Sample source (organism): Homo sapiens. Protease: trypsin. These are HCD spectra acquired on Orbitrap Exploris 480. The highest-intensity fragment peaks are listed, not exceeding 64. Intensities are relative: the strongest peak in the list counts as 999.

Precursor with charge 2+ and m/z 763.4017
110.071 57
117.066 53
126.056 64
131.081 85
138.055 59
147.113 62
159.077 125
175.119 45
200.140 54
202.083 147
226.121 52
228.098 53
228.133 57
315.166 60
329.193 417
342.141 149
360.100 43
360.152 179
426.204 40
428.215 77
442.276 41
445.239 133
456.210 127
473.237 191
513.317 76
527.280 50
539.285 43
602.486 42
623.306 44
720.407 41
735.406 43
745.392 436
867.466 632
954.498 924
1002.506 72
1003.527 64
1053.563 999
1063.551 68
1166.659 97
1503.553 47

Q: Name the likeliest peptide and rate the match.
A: SASNIVSPQEALPGR
Match probability: 99%

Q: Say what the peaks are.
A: 175.119 = y1 | 329.193 = y3 | 442.276 = y4 | 513.317 = y5 | 867.466 = y8 | 954.498 = y9 | 1053.563 = y10 | 527.280 = y10++ | 1166.659 = y11 | 159.077 = b2 | 360.152 = b4 | 473.237 = b5 | 228.098 = b3-H2O | 342.141 = b4-H2O | 456.210 = b5-NH3 | 131.081 = a2 | 445.239 = a5 | 200.140 = int. NI-CO | 202.083 = int. SN | 226.121 = int. PQ | 228.133 = int. NI | 315.166 = int. SNI | 539.285 = int. PQEAL

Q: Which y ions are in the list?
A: y1, y3, y4, y5, y8, y9, y10 and y11.

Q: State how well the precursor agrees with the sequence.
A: theoretical_mz=763.4021; error=-0.5 ppm.

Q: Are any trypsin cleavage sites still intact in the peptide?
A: None present.